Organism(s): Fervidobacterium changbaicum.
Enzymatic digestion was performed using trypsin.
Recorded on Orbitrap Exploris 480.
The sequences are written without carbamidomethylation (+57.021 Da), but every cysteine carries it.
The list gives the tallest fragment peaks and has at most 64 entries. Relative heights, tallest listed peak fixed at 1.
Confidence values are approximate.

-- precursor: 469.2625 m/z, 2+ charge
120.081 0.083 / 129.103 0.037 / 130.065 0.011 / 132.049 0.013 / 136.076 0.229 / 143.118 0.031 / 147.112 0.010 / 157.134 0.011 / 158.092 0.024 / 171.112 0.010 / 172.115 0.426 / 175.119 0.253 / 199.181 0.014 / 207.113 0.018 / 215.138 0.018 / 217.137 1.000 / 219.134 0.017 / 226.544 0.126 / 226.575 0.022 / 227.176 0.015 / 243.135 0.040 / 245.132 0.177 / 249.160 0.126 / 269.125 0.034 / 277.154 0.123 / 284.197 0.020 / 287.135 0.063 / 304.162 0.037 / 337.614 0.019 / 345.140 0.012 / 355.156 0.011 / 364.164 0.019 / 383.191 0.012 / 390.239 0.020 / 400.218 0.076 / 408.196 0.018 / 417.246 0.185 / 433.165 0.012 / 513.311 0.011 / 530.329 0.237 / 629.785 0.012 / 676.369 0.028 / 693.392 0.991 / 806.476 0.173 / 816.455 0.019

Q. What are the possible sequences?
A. MIYIIER (secure)

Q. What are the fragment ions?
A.
Imm-Y 136.076
y_1-NH3 158.092
y_1 175.119
int. II-CO 199.181
int. IE-CO 215.138
a_2 217.137
int. II 227.176
int. IE 243.135
b_2 245.132
int. IY-CO 249.160
int. IY 277.154
y_2-NH3 287.135
y_2 304.162
int. IYI 390.239
y_3-NH3 400.218
b_3 408.196
y_3 417.246
y_4 530.329
y_5-NH3 676.369
y_5 693.392
y_6 806.476

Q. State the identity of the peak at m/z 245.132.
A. m/z 245.132 is labelled b_2, which refers to the first 2 residues (MI), charge 1+.

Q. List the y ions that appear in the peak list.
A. y1, y2, y3, y4, y5 and y6.